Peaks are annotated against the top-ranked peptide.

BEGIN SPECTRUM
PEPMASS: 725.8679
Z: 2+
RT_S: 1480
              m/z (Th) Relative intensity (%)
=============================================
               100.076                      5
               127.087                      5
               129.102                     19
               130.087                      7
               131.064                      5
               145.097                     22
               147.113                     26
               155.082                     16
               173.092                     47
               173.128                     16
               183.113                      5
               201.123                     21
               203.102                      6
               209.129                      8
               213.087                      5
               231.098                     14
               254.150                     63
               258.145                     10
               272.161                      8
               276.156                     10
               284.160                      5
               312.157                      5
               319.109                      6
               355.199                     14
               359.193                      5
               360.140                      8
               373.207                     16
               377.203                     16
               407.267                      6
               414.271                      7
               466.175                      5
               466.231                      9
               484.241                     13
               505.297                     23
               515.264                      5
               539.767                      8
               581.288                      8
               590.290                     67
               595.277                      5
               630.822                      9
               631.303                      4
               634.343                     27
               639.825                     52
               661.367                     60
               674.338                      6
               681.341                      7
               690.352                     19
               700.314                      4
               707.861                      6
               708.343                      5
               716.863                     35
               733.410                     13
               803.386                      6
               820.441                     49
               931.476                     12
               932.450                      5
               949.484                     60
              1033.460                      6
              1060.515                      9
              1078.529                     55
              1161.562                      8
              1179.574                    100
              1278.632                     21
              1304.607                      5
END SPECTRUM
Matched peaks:
ion	m/z
y(1)+ +K	147.113
y(2)+ +E	276.156
y(3)+ +T	377.203
y(4)+ +K	505.297
y(5)+ +E	634.343
y(6)+ +V	733.410
y(7)+ +S	820.441
y(8)+ +E	949.484
y(9)+ +E	1078.529
y(9)++	539.767
y(10)+ +T	1179.574
y(10)++	590.290
y(11)+ +V	1278.632
y(11)++	639.825
y(12)++ +T	690.352
b(2)+ +AT	173.092
b(3)+ +V	272.161
b(4)+ +T	373.207
y(1)-H2O+	129.102
y(1)-NH3+	130.087
y(2)-H2O+	258.145
y(3)-H2O+	359.193
y(8)-H2O+	931.476
y(8)-NH3+	932.450
y(9)-H2O+	1060.515
y(10)-H2O+	1161.562
y(10)-H2O++	581.288
y(11)-H2O++	630.822
y(12)-H2O++	681.341
b(2)-H2O+	155.082
b(3)-H2O+	254.150
b(4)-H2O+	355.199
b(5)-H2O+	484.241
b(7)-H2O+	700.314
a(2)+	145.097
p-H2O++	716.863
TV-CO internal	173.128
TV-H2O internal	183.113
TV internal	201.123
TE-CO internal	203.102
TE-H2O internal	213.087
TE internal	231.098
TEE internal	360.140
Shortlist:
1. ATVTEESVEKTEK (0.99)
Modified residues: none | Elemental formula: C60H103N15O26 | Theoretical neutral mass: 1449.7199 Da | Mass error: +0.9 ppm | Explained intensity: 85% | Cleavages seen: 12 of 12 | Species: Marchantia polymorpha | Neutral mass: 1449.721 Da | Residues whose order the peaks leave open: none

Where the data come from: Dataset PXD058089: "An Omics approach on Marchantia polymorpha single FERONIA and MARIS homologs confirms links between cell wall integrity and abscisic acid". The sample was sourced from Marchantia polymorpha. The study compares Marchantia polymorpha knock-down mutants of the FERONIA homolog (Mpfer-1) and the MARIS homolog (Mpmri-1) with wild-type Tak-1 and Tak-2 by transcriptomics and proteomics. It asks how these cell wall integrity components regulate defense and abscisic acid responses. Recorded for this sample: run type: fraction series; material: thallus with rhizoids; pooled conditions: Tak-1, Tak-2, Mpfer-1, Mpmri-1; extract: strong cation exchange fractionation; fraction: SCX fraction 5. The peptides come from proteins digested with trypsin. The fragmentation method was HCD, and the measurements were made on Q Exactive Plus.